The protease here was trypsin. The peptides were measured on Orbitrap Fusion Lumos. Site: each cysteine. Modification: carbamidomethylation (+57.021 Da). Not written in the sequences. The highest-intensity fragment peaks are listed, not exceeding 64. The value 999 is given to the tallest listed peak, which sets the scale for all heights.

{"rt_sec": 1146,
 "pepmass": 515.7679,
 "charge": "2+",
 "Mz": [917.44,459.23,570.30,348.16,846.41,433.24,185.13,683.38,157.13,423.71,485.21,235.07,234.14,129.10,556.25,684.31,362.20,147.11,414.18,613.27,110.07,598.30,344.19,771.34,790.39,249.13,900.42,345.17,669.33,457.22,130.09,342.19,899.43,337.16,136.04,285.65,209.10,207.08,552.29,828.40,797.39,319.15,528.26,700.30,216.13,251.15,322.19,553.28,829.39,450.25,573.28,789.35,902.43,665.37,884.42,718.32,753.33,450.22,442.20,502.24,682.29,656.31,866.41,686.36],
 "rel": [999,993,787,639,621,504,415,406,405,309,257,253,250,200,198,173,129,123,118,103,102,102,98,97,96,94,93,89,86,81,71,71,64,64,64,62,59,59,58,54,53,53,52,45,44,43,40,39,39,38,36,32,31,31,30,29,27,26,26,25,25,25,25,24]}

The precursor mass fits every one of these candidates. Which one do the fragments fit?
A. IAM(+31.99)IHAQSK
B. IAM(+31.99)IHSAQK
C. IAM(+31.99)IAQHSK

Selected: A, IAM(+31.99)IHAQSK.

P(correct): 90%
Identified fragments: 147.11 y1 | 234.14 y2 | 362.20 y3 | 433.24 y4 | 570.30 y5 | 285.65 y5^2 | 683.38 y6 | 342.19 y6^2 | 846.41 y7 | 423.71 y7^2 | 917.44 y8 | 459.23 y8^2 | 185.13 b2 | 348.16 b3 | 598.30 b5 | 669.33 b6 | 797.39 b7 | 884.42 b8 | 129.10 y1-H2O | 130.09 y1-NH3 | 216.13 y2-H2O | 344.19 y3-H2O | 345.17 y3-NH3 | 552.29 y5-H2O | 665.37 y6-H2O | 828.40 y7-H2O | 829.39 y7-NH3 | 899.43 y8-H2O | 900.42 y8-NH3 | 450.22 y8-H2O^2 | 866.41 b8-H2O | 157.13 a2 | 207.08 internal AM(+31.99)-CO | 209.10 internal HA | 235.07 internal AM(+31.99) | 251.15 internal IH | 322.19 internal IHA | 337.16 internal HAQ | 414.18 internal M(+31.99)IH | 450.25 internal IHAQ | 485.21 internal AM(+31.99)IH | 110.07 imm H